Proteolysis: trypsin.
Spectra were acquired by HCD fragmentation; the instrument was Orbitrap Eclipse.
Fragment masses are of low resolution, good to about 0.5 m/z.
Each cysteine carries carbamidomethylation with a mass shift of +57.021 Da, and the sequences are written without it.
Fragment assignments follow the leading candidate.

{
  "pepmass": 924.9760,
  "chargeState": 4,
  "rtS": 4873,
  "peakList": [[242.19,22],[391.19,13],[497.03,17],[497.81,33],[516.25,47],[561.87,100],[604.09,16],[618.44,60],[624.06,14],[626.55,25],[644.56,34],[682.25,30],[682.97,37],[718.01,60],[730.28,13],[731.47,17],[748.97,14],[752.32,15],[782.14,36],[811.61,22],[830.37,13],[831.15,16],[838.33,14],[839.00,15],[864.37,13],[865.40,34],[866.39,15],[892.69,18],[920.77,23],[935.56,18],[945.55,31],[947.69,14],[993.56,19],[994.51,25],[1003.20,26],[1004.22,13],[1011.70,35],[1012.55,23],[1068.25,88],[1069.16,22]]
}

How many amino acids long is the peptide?
Peptide length = 32 residues.

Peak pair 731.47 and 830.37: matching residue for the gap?
A gap of 98.90 fits valine (V), residue mass 99.07.

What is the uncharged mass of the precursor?
Neutral mass = 4 × (m/z − 1.00728) = 3695.875 Da.

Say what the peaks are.
516.25 y(5)
644.56 y(6) +K
731.47 y(7) +S
830.37 y(8) +V
945.55 y(9) +D
947.69 y(17)²⁺
1011.70 y(18)²⁺ +Q
1068.25 y(19)²⁺ +I
242.19 b(2) +KL
752.32 b(6)
865.40 b(7) +I
993.56 b(8) +Q
561.87 b(9)²⁺ +E
618.44 b(10)²⁺ +L
718.01 b(12)²⁺ +QA
782.14 b(13)²⁺ +Q
920.77 prec-H2O⁴⁺
866.39 b(7) M+1

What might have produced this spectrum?
KLHDEEIQELQAQIQEQHVQIDVDVSKPDLTA, 99%